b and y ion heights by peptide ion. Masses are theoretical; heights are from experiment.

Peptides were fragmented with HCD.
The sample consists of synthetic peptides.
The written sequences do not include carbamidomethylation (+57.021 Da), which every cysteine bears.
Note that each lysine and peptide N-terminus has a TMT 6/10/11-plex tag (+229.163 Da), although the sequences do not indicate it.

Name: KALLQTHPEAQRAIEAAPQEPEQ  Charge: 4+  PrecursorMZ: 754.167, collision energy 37
147.0764	60	y_1+
276.1190	16	y_2+
329.7362	5	b_2++
373.1718	100	y_3+
386.2783	17	b_3++
442.8203	16	b_4++
492.9695	2	b_9+++
502.2144	2	y_4+
506.8496	38	b_5++
557.3734	46	b_6++
587.4281	8	b_1+
611.3684	4	b_12+++
625.9029	34	b_7++
635.0474	4	b_13+++
658.4652	6	b_2+
672.7421	4	b_14+++
715.7563	23	b_15+++
727.3257	4	y_6+
738.9506	5	b_9++
739.4354	32	b_16+++
763.1144	29	b_17+++
771.5493	9	b_3+
774.4691	1	b_10++
795.4653	1	b_18+++
838.1516	5	b_19+++
838.4984	22	b_11++
881.1657	2	b_20+++
884.6334	9	b_4+
916.5490	2	b_12++
1008.6096	2	b_14++
1012.6919	10	b_5+
1073.1309	6	b_15++
1108.6494	9	b_16++
1113.7396	11	b_6+
1144.1680	11	b_17++
1250.7985	3	b_7+

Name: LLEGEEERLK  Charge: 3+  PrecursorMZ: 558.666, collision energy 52
323.2341	12	y_3++
343.2543	100	b_1+
376.2757	77	y_1+
387.7554	12	y_4++
452.2767	3	y_5++
456.3383	44	b_2+
489.3598	41	y_2+
545.3087	4	y_7++
585.3809	25	b_3+
593.3193	1	b_8++
642.4024	22	b_4+
645.4609	2	y_3+
666.3721	1	y_9++
771.4450	14	b_5+
774.5035	2	y_4+
900.4876	5	b_6+
1029.5302	3	b_7+
1089.6101	3	y_7+
1218.6527	2	y_8+

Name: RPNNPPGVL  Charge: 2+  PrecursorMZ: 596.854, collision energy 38
132.1019	7	y_1+
231.1703	6	y_2+
356.2086	37	b_4++
385.2445	15	y_4+
386.2713	17	b_1+
404.7350	81	b_5++
453.2614	23	b_6++
481.7721	100	b_7++
482.2973	81	y_5+
531.3063	42	b_8++
596.3402	54	y_6+
711.4099	47	b_4+
807.4359	3	y_8+
808.4627	3	b_5+
962.5369	17	b_7+
1061.6053	3	b_8+

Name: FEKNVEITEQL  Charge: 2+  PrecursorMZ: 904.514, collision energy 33
260.1605	14	y_2+
377.2386	4	b_1+
389.2031	2	y_3+
490.2508	3	y_4+
506.2812	7	b_2+
538.8289	16	b_5++
603.3502	97	b_6++
659.8922	79	b_7++
710.4160	59	b_8++
774.9373	100	b_9++
838.9666	93	b_10++
863.5391	3	b_3+
977.5820	6	b_4+
1076.6505	6	b_5+
1205.6930	21	b_6+
1318.7771	14	b_7+
1419.8248	5	b_8+
1431.7892	3	y_10+
1548.8674	8	b_9+